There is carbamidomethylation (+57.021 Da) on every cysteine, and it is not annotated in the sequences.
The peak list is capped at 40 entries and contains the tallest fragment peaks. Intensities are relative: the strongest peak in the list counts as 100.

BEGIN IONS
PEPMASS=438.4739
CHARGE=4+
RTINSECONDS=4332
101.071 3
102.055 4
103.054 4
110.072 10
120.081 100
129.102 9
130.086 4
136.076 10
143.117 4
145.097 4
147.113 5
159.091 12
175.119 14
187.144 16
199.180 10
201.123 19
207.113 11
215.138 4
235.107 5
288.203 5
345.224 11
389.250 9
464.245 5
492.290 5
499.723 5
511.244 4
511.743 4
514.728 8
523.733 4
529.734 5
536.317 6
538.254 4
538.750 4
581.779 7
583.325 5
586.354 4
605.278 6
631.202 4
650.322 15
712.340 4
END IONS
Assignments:
y1	175.119
y3++	207.113
y5	583.325
y9++	511.244
y11++	605.278
y13++	712.340
imm H	110.072
y9++ isotope	511.743
Candidate peptides:
  VDITLSTHDAN[Deamidated]GLTHR (60%)
Measured neutral mass: 1749.866 Da

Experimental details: Digested with trypsin. Which instrument and fragmentation? Q Exactive HF and HCD.